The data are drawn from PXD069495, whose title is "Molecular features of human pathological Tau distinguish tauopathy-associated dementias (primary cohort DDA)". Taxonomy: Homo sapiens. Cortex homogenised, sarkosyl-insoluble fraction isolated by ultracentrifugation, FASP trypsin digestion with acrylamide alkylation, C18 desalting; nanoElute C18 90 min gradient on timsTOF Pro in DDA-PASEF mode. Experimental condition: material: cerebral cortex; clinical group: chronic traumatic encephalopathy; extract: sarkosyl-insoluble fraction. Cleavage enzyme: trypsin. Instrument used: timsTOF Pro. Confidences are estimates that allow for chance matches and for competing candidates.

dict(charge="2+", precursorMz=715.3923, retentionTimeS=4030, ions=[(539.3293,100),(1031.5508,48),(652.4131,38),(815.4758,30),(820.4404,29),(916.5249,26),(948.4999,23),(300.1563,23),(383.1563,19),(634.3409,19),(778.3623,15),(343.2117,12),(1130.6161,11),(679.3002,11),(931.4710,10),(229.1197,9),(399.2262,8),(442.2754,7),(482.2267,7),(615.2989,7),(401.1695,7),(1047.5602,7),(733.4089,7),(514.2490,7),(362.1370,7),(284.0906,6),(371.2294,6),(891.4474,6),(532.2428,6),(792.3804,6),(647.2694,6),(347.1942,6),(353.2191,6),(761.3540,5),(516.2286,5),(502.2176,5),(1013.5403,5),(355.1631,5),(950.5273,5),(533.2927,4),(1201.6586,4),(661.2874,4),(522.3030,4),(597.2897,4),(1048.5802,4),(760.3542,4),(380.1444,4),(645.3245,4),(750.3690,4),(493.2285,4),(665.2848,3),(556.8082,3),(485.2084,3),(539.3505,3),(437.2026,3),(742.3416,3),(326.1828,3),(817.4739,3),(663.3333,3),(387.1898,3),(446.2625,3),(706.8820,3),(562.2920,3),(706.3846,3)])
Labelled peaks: 229.12 (b2), 300.16 (b3), 326.18 (y3-NH3), 343.21 (y3), 362.14 (internal DTY-H2O), 371.23 (a4), 380.14 (internal DTY), 387.19 (internal AVDT), 399.23 (b4), 401.17 (internal DAVD), 442.28 (y4), 493.23 (internal DTYI), 514.25 (b5), 522.30 (y5-NH3), 539.33 (y5), 556.81 (y10-H2O^2), 597.29 (b6-H2O), 615.30 (b6), 652.41 (y6), 706.38 (precursor-H2O^2), 706.88 (precursor-NH3^2), 750.37 (a7), 760.35 (b7-H2O), 778.36 (b7), 815.48 (y7), 891.45 (b8), 916.52 (y8), 1013.54 (y9-H2O), 1031.55 (y9), 1130.62 (y10), 1201.66 (y11)
Possible identities:
1. LDAVDTYIPVPAR (confidence 0.99)
Calculated mass: 1428.7613 Da
Precursor error: +6.1 ppm
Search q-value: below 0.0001
Species: Homo sapiens
Cleavage: one end was not made by the enzyme
Order taken from the database: L1-D2, P11-R13